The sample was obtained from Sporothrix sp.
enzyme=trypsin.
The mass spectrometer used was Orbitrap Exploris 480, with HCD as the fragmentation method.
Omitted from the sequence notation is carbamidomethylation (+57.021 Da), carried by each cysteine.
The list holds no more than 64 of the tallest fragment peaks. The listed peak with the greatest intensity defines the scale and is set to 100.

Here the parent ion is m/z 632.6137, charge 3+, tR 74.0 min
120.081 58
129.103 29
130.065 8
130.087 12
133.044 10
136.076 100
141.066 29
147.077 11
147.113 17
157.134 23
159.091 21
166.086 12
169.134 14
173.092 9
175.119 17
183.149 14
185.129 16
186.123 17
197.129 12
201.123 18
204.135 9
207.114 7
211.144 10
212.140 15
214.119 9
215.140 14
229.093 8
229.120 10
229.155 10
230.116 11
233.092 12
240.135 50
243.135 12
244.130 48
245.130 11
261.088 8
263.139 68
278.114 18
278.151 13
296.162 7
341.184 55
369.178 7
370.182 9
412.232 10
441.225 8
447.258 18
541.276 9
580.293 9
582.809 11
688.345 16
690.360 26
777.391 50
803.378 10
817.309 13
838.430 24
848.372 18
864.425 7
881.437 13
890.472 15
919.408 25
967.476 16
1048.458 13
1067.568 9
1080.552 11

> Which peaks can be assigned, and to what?
136.08	imm Y
120.08	imm F
129.10	y_1-H2O
919.41	y_8
278.11	b_2
848.37	b_7
186.12	y_2-H2O
147.11	y_1
688.35	y_6
1048.46	b_9
130.09	y_1-NH3
412.23	y_4
133.04	imm C(cam)
541.28	y_5
204.14	y_2
261.09	b_2-NH3

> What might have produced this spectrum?
YNNVEDLEACFEAHGK
Posterior probability: 99%
Also possible: none found

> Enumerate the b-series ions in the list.
b2, b7 and b9.

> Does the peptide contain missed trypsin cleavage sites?
Zero missed sites.

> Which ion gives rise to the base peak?
m/z: 136.076 | Ion: imm Y | Description: the immonium ion of tyrosine